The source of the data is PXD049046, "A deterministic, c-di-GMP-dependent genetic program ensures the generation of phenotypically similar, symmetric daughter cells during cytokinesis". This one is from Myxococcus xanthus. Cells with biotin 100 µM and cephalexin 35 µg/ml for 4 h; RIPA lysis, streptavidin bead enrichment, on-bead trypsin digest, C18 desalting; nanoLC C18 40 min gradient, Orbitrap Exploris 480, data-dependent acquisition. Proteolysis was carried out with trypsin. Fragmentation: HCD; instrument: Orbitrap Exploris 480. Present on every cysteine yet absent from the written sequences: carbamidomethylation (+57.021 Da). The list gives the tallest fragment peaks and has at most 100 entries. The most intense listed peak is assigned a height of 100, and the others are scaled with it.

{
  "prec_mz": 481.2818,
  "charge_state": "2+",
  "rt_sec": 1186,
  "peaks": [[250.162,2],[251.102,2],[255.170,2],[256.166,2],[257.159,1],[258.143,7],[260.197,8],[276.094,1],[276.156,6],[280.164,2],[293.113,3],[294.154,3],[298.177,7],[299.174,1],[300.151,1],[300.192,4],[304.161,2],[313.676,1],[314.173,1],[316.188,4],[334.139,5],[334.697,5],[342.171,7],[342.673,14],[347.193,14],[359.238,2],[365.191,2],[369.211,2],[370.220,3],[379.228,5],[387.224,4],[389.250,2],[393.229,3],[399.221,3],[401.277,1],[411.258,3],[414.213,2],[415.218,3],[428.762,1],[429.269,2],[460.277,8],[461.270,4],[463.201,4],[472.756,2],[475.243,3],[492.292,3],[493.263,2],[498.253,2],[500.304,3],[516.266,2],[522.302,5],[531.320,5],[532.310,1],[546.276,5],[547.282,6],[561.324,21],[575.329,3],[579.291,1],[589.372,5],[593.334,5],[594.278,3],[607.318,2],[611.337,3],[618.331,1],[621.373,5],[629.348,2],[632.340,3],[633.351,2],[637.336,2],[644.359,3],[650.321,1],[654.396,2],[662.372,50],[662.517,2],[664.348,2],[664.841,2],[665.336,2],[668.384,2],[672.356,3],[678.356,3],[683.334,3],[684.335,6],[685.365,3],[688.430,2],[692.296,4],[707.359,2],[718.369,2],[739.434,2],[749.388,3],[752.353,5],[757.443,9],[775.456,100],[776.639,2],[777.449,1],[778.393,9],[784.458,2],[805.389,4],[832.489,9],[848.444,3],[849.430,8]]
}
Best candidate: SVLTTLAEK
Certainty: confident
Lower-ranked matches: n/a
Modified residues: none
Matched intensity: 49%
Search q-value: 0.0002
Precursor neutral mass: 960.549 Da
Assigned peaks: 258.143 (y2-18), 276.156 (y2), 298.177 (int LTT-18), 300.192 (b3), 314.173 (int LAE), 316.188 (int LTT), 347.193 (y3), 379.228 (y7-18^2), 387.224 (int TTLA), 415.218 (int TLAE), 428.762 (y8-18^2), 429.269 (int LTTL), 460.277 (y4), 561.324 (y5), 644.359 (y6-18), 662.372 (y6), 757.443 (y7-18), 775.456 (y7)